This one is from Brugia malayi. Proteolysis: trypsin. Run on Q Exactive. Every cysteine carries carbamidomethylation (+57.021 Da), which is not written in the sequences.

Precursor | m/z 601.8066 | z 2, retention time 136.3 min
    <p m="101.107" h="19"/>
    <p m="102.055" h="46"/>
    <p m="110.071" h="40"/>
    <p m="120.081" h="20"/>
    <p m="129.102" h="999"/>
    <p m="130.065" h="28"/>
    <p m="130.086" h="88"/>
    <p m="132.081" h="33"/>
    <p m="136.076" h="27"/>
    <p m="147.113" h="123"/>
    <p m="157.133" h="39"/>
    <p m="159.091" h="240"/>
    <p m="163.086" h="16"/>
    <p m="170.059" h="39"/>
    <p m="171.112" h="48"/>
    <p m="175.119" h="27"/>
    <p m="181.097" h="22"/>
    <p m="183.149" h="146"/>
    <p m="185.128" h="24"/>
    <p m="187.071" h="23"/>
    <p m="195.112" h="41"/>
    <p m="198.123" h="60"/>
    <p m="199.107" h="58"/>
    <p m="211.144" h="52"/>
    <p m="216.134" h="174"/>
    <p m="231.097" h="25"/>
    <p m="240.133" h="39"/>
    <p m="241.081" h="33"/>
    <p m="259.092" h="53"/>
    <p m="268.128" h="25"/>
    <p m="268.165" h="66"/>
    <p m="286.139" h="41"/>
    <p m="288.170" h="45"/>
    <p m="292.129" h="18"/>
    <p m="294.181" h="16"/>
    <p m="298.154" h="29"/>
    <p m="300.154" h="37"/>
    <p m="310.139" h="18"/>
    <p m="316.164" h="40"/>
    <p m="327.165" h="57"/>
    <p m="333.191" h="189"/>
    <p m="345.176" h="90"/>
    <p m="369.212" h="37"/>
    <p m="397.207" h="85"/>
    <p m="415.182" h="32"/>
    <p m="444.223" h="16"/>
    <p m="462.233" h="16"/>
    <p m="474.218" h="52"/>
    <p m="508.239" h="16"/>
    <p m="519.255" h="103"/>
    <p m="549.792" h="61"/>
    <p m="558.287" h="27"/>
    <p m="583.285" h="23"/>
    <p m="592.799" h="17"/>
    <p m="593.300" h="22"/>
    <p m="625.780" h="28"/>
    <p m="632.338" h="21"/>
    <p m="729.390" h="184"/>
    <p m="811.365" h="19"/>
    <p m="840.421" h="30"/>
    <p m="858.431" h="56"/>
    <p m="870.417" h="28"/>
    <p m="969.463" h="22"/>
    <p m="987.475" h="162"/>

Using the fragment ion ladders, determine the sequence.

Precursor neutral mass is 1201.599 Da (m/z 601.8066, charge state 2+).

y series, reading in from the C-terminus, initial value water plus a proton (19.018):
y1 147.113: +128.095 = K
y2 333.191: +186.078 = W
y3 462.233: +129.042 = E
y4 519.255: +57.022 = G
y5 632.338: +113.083 = L/I
y6 729.390: +97.052 = P
y7 858.431: +129.041 = E
y8 987.475: +129.044 = E
Delta (MH+ - last y): 215.13 = a gap consistent with K + S

The b ions, taken from the N-terminus, build up from a proton (1.007):
b2 216.134: +215.127 = a gap consistent with K + S
b3 345.176: +129.042 = E
b4 474.218: +129.042 = E
b(n) 870.417: +396.199 = an unassigned stretch
Remainder from the last b ion to MH+ minus water: 314.18 = a gap consistent with K + W

The steps fix {215.127}EEPLGEWK, where a mass stands for residues that they leave open. Mass does not tell L from I, so L stands for either.

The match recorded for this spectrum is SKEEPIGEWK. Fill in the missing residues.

215.127 Da is SK, whose residues add up to 215.127.
Its calculated mass is 1201.598 Da, and the precursor gives 1201.599.

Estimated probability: 99%
Matched peaks: 147.113 = y1, 333.191 = y2, 462.233 = y3, 519.255 = y4, 632.338 = y5, 729.390 = y6, 858.431 = y7, 987.475 = y8, 558.287 = y9^2, 216.134 = b2, 345.176 = b3, 474.218 = b4, 286.139 = b5^2, 870.417 = b8, 129.102 = y1-H2O, 130.086 = y1-NH3, 316.164 = y2-NH3, 444.223 = y3-H2O, 840.421 = y7-H2O, 969.463 = y8-H2O, 198.123 = b2-H2O, 199.107 = b2-NH3, 327.165 = b3-H2O, 592.799 = prec-H2O^2, 171.112 = internal-IG, 183.149 = internal-PI-CO, 187.071 = internal-GE, 211.144 = internal-PI, 231.097 = internal-EE-CO, 241.081 = internal-EE-H2O, 259.092 = internal-EE, 268.165 = internal-PIG, 300.154 = internal-IGE, 397.207 = internal-EPIG, 583.285 = internal-PIGEW, 101.107 = Imm-K, 102.055 = Imm-E, 159.091 = Imm-W, 593.300 = prec-H2O^2 M+1